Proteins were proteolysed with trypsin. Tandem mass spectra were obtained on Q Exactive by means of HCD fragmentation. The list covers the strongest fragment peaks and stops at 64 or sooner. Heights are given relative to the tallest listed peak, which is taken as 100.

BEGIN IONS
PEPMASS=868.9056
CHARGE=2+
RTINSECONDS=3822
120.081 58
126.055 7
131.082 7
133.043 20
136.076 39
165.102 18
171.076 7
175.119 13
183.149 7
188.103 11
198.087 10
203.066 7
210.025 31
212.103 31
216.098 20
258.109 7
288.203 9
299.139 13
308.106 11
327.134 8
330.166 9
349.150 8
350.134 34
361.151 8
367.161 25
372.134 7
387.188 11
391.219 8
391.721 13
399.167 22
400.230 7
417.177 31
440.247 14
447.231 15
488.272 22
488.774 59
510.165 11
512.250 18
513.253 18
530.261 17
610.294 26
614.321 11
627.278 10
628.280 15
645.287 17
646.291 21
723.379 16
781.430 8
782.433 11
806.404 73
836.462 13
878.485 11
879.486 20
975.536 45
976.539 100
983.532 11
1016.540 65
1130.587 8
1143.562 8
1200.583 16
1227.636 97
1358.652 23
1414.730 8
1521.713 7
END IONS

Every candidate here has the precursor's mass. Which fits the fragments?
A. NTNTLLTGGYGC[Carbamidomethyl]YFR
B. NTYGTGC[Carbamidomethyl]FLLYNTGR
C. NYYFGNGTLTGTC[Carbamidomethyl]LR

The answer is NTYGTGC[Carbamidomethyl]FLLYNTGR, option B. How many b and y ions does each candidate match? 4 for A, 11 for B and 2 for C.

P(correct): 0.99
Ions assigned:
imm. F 120.081
imm. Y 136.076
y5 610.294
y12 1358.652
imm. C(cam) 133.043
b2 216.098
y10 1200.583
y6 723.379
y4 447.231
y7 836.462
y1 175.119
y8 983.532
a2 188.103
b2-H2O 198.087
b3-H2O 361.151
y9 1143.562
y13 1521.713